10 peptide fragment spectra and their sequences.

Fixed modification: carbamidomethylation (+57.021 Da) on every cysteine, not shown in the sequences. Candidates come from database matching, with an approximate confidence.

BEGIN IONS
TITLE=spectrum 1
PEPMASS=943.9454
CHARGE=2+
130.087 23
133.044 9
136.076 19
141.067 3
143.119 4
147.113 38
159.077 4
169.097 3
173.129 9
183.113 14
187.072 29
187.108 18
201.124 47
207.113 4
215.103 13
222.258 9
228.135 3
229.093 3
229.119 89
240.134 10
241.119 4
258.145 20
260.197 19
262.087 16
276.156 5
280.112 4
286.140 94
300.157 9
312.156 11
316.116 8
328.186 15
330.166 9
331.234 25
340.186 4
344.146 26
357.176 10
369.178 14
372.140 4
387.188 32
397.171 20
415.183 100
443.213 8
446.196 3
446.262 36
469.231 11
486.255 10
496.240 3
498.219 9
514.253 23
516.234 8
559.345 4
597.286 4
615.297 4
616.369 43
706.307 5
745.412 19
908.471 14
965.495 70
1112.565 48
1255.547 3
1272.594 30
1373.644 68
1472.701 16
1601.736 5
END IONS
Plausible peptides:
- ADVEVTCFGYEGIDAIK, 99%
Annotation: 130.087 -> y1-NH3; 133.044 -> immonium C(cam); 136.076 -> immonium Y; 147.113 -> y1; 159.077 -> a2; 173.129 -> internal VT-CO; 183.113 -> internal VT-H2O; 187.072 -> b2; 187.108 -> internal DV-CO; 201.124 -> internal VT; 215.103 -> internal DV; 229.119 -> internal VE; 258.145 -> a3; 260.197 -> y2; 262.087 -> internal TC; 286.140 -> b3; 300.157 -> internal EGI; 312.156 -> internal EVT-H2O; 328.186 -> internal VEV; 330.166 -> internal EVT; 331.234 -> y3; 344.146 -> internal DVE; 357.176 -> internal GIDA; 387.188 -> a4; 397.171 -> b4-H2O; 415.183 -> b4; 443.213 -> internal DVEV; 446.262 -> y4; 486.255 -> a5; 496.240 -> b5-H2O; 514.253 -> b5; 559.345 -> y5; 597.286 -> b6-H2O; 615.297 -> b6; 616.369 -> y6; 745.412 -> y7; 908.471 -> y8; 965.495 -> y9; 1112.565 -> y10; 1272.594 -> y11; 1373.644 -> y12; 1472.701 -> y13

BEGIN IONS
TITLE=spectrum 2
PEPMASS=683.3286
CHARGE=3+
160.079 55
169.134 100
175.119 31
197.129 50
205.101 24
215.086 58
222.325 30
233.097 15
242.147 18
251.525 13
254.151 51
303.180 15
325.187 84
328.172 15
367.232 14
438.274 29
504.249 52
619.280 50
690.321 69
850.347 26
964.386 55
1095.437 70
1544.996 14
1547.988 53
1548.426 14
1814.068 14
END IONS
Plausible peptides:
- MTLGLPVGAIMNCADNSGAR, 90%
Annotation: 169.134 -> internal PV-CO; 175.119 -> y1; 197.129 -> internal PV; 205.101 -> a2; 215.086 -> b2-H2O; 233.097 -> b2; 254.151 -> internal PVG; 303.180 -> y3; 325.187 -> internal PVGA; 328.172 -> b3-H2O; 438.274 -> internal PVGAI; 504.249 -> y5; 619.280 -> y6; 690.321 -> y7; 850.347 -> y8; 964.386 -> y9; 1095.437 -> y10

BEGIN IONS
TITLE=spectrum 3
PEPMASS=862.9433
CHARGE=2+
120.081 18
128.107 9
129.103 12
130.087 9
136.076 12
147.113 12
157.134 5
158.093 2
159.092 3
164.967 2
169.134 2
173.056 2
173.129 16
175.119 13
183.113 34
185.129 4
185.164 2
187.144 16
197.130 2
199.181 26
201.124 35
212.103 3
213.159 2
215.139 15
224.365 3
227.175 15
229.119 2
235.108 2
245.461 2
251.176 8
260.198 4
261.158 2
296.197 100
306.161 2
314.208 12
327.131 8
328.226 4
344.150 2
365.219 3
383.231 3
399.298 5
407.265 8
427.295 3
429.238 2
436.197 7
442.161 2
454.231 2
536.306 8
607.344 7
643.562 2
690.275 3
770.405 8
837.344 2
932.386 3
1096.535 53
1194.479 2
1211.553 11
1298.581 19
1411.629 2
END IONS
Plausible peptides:
- VTILSDPNDYAEFLK, 99%
Annotation: 120.081 -> immonium F; 129.103 -> y1-H2O; 130.087 -> y1-NH3; 136.076 -> immonium Y; 147.113 -> y1; 173.129 -> a2; 183.113 -> b2-H2O; 187.144 -> internal TI-CO; 197.130 -> internal TI-H2O; 199.181 -> internal IL-CO; 201.124 -> b2; 212.103 -> internal PN; 215.139 -> internal TI; 227.175 -> internal IL; 235.108 -> internal YA; 260.198 -> y2; 261.158 -> internal FL; 296.197 -> b3-H2O; 314.208 -> b3; 327.131 -> internal DPN; 328.226 -> internal TIL; 399.298 -> a4; 407.265 -> y3; 427.295 -> b4; 429.238 -> internal ILSD; 536.306 -> y4; 607.344 -> y5; 690.275 -> internal PNDYAE; 770.405 -> y6; 1096.535 -> y9; 1211.553 -> y10; 1298.581 -> y11

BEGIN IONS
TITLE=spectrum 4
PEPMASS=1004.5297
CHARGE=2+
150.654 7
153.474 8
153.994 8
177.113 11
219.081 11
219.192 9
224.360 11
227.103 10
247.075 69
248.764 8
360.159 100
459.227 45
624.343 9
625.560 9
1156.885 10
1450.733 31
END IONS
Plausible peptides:
- DMIVVPEMIGSVIGIYSGK, 90%
Annotation: 219.081 -> a2; 227.103 -> internal PE; 247.075 -> b2; 360.159 -> b3; 459.227 -> b4; 624.343 -> y6

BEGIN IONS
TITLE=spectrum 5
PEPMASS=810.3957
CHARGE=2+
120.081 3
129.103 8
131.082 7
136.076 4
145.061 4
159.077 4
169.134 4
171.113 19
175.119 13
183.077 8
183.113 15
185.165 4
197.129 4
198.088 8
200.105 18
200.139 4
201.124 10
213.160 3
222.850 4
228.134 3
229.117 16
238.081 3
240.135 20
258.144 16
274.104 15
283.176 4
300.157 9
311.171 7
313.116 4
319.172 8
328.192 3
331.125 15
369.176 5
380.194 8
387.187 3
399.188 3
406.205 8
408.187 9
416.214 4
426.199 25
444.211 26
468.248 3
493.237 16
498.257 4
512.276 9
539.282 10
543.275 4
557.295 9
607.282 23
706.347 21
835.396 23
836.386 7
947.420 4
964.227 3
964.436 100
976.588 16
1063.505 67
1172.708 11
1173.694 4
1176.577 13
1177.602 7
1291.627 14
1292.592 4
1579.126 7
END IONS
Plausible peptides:
- LGSADLVEEVNSSGSR, 99%
Annotation: 131.082 -> internal SA-CO; 145.061 -> internal GS; 159.077 -> internal SA; 171.113 -> b2; 175.119 -> y1; 185.165 -> internal LV-CO; 201.124 -> internal DL-CO; 213.160 -> internal LV; 229.117 -> internal DL; 240.135 -> b3-H2O; 258.144 -> b3; 274.104 -> internal SAD; 300.157 -> internal ADL; 311.171 -> b4-H2O; 319.172 -> y3; 331.125 -> internal GSAD; 387.187 -> internal SADL; 406.205 -> y4; 416.214 -> a5; 426.199 -> b5-H2O; 444.211 -> b5; 493.237 -> y5; 539.282 -> b6-H2O; 557.295 -> b6; 607.282 -> y6; 706.347 -> y7; 835.396 -> y8; 947.420 -> y9-NH3; 964.436 -> y9; 1063.505 -> y10; 1176.577 -> y11; 1291.627 -> y12

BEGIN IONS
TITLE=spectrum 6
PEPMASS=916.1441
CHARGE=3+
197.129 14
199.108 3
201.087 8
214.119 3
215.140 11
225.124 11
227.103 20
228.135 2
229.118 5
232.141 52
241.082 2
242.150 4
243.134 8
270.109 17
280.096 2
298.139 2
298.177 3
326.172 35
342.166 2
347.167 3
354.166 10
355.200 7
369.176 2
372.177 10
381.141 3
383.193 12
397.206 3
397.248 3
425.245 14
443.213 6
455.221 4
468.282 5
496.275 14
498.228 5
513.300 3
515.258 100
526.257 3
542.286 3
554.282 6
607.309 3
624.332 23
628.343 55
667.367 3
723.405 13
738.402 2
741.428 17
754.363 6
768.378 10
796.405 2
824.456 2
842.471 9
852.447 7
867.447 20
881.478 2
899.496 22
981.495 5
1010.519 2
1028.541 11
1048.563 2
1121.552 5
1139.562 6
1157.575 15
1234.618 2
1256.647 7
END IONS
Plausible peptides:
- EIEAPEVVPGDILQVEEGTIIPADGR, 99%
Annotation: 197.129 -> internal VP; 199.108 -> internal PE-CO; 201.087 -> internal EA; 215.140 -> a2; 225.124 -> b2-H2O; 227.103 -> internal PE; 228.135 -> internal QV; 229.118 -> internal EV; 232.141 -> y2; 242.150 -> internal LQ; 243.134 -> b2; 270.109 -> internal PGD; 298.139 -> internal EAP; 326.172 -> internal PEV; 347.167 -> y3; 354.166 -> b3-H2O; 369.176 -> internal VPGD; 372.177 -> b3; 383.193 -> internal PGDI; 397.206 -> internal APEV; 443.213 -> b4; 496.275 -> internal PGDIL; 498.228 -> y5-NH3; 515.258 -> y5; 624.332 -> internal PGDILQ; 628.343 -> y6; 741.428 -> y7; 768.378 -> b7; 824.456 -> y8-H2O; 842.471 -> y8; 867.447 -> b8; 881.478 -> y9-H2O; 899.496 -> y9; 1010.519 -> y10-H2O; 1028.541 -> y10; 1139.562 -> y11-H2O; 1157.575 -> y11; 1256.647 -> y12

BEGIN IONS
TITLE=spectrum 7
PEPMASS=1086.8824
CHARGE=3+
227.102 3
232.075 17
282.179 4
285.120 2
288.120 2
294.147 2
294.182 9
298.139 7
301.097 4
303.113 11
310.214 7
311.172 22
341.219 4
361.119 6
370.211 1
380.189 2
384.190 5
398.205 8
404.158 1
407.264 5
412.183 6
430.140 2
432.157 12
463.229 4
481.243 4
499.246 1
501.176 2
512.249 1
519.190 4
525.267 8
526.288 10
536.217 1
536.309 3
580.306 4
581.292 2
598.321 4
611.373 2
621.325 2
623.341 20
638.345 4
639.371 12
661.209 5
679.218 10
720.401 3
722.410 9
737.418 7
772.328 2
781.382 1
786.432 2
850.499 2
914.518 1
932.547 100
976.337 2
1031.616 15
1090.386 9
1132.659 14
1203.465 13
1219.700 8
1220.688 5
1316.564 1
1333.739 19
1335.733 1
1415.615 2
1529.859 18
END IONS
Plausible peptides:
- ACAESCPEANILVISNPVNSTVPIVSEIFK, 99%
Annotation: 227.102 -> internal PE; 232.075 -> b2; 288.120 -> internal AES; 294.182 -> y2; 298.139 -> internal PEA; 303.113 -> b3; 310.214 -> internal VPI; 311.172 -> internal NPV; 341.219 -> internal NIL; 361.119 -> internal CAE; 398.205 -> internal SNPV; 404.158 -> a4; 407.264 -> y3; 412.183 -> internal PEAN; 432.157 -> b4; 501.176 -> b5-H2O; 519.190 -> b5; 525.267 -> internal PEANI; 526.288 -> internal PIVSE; 536.309 -> y4; 598.321 -> internal PVNSTV; 623.341 -> y5; 639.371 -> internal PIVSEI; 661.209 -> b6-H2O; 679.218 -> b6; 722.410 -> y6; 932.547 -> y8; 1031.616 -> y9; 1090.386 -> b10; 1132.659 -> y10; 1219.700 -> y11; 1316.564 -> b12; 1333.739 -> y12; 1529.859 -> y14

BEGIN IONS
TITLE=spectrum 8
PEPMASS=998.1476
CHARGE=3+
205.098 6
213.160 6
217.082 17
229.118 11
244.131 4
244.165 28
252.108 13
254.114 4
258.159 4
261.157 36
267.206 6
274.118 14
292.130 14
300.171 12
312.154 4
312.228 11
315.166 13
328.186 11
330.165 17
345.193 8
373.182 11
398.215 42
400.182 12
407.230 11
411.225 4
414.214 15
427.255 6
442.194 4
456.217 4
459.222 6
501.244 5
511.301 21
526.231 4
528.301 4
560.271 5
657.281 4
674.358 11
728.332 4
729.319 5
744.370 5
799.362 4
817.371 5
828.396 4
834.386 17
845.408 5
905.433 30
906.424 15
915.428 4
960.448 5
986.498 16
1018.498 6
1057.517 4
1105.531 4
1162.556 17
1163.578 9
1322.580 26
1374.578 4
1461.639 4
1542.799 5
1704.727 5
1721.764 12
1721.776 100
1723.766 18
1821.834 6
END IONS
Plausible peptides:
- VVLDTGSSNLWVPSSQCGSIACYLHNK, 98%
Annotation: 213.160 -> internal VL; 217.082 -> internal DT; 229.118 -> internal LD; 244.131 -> y2-NH3; 252.108 -> internal HN; 261.157 -> y2; 300.171 -> internal LW; 312.154 -> internal LDT-H2O; 312.228 -> b3; 315.166 -> internal SNL; 328.186 -> internal VLD; 330.165 -> internal LDT; 398.215 -> y3; 400.182 -> internal PSSQ; 414.214 -> internal NLW; 427.255 -> b4; 501.244 -> y8-NH3²⁺; 511.301 -> y4; 528.301 -> b5; 674.358 -> y5; 817.371 -> y6-NH3; 834.386 -> y6; 905.433 -> y7; 986.498 -> b10; 1018.498 -> y8; 1105.531 -> y9; 1162.556 -> y10; 1322.580 -> y11; 1542.799 -> b15; 1704.727 -> y15-NH3; 1721.776 -> y15

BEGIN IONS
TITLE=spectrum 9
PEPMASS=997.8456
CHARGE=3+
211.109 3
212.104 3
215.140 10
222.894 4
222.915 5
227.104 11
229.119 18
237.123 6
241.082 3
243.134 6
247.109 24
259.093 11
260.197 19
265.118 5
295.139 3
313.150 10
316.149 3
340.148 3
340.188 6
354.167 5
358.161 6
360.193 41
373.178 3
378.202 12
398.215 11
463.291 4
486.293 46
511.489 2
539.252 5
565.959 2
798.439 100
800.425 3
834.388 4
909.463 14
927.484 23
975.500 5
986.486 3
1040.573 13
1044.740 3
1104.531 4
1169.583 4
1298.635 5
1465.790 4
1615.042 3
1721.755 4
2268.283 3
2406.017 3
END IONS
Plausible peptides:
- YTLIGPLNHQSAAVEVEELEPTNPELK, 90%
Annotation: 211.109 -> internal VE-H2O; 212.104 -> internal NP; 215.140 -> internal TL; 227.104 -> internal EP; 229.119 -> internal VE; 237.123 -> a2; 241.082 -> internal EE-H2O; 243.134 -> internal EL; 247.109 -> b2-H2O; 259.093 -> internal EE; 260.197 -> y2; 265.118 -> b2; 295.139 -> internal PTN-H2O; 313.150 -> internal PTN; 340.188 -> internal LEP; 358.161 -> internal EVE; 360.193 -> b3-H2O; 378.202 -> b3; 486.293 -> y4; 798.439 -> y7; 909.463 -> y8-H2O; 927.484 -> y8; 1040.573 -> y9; 1169.583 -> y10; 1298.635 -> y11; 1465.790 -> b14

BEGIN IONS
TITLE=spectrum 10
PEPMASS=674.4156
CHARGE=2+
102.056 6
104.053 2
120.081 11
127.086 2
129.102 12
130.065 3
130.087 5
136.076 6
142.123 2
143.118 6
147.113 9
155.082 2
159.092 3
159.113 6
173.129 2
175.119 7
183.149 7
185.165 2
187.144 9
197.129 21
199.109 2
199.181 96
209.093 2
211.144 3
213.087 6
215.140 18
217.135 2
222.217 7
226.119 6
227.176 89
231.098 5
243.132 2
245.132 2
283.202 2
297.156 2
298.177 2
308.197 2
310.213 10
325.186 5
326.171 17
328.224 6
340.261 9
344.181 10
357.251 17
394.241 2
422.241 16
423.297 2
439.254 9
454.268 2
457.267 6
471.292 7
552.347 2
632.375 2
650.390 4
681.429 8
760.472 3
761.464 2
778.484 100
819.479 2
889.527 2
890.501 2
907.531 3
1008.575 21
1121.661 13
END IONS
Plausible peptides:
- ILLTEPPLNPLK, 99%
Annotation: 102.056 -> immonium E; 129.102 -> y1-H2O; 130.087 -> y1-NH3; 147.113 -> y1; 183.149 -> internal PL-CO; 187.144 -> internal LT-CO; 197.129 -> internal LT-H2O; 199.181 -> a2; 211.144 -> internal PL; 213.087 -> internal TE-H2O; 215.140 -> internal LT; 227.176 -> b2; 231.098 -> internal TE; 308.197 -> internal PPL; 310.213 -> internal LLT-H2O; 325.186 -> internal PLN; 326.171 -> internal LTE-H2O; 328.224 -> internal LLT; 340.261 -> b3; 344.181 -> internal LTE; 357.251 -> y3; 422.241 -> internal PPLN; 423.297 -> b4-H2O; 454.268 -> y8²⁺; 457.267 -> internal LLTE; 471.292 -> y4; 632.375 -> internal PPLNPL; 681.429 -> y6; 761.464 -> y7-NH3; 778.484 -> y7; 890.501 -> y8-NH3; 907.531 -> y8; 1008.575 -> y9; 1121.661 -> y10

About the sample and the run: Derived from Sordaria macrospora. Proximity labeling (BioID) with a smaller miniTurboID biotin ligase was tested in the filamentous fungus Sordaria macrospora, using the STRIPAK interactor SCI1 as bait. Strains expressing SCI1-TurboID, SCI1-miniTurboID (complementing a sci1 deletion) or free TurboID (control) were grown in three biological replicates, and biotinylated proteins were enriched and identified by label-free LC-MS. Mycelium grown 3 days in BMM, biotin pulse; lysis, Strep-Tactin affinity capture of biotinylated proteins, SDS-PAGE, in-gel trypsin digestion, C18 StageTips; nanoLC C18 on Q Exactive HF, data-dependent top10 HCD; MaxQuant LFQ. Protein digestion was performed with trypsin. The peptides were measured on Q Exactive HF. The peak lists were processed by MaxQuant, which moves fragments of known charge to their 1+ m/z.